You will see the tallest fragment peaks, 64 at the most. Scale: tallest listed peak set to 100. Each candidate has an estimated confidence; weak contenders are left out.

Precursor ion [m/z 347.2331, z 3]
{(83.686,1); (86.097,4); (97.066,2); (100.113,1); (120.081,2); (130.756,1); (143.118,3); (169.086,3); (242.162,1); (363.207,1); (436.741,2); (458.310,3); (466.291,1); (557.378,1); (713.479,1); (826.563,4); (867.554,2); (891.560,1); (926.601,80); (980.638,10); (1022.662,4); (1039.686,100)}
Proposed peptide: GRLRVGLRL
Assignment confidence: probable, 85%
Competing matches: -
PTMs: none; Precursor error: +0.0 ppm; Share of listed intensity explained: 51%; Cleavages seen: 4 of 8; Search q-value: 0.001; Species: Homo sapiens; Observed mass: 1038.677 Da
Assignments:
86.097	imm L/I
242.162	b4^2+
458.310	y4
466.291	b4-NH3
557.378	y5
713.479	y6
826.563	y7
891.560	b8-NH3
1039.686	parent

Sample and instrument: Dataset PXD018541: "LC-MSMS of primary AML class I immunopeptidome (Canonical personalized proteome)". The sample was taken from Homo sapiens. These peptides were analyzed without prior protease digestion. Data acquired on Q Exactive HF.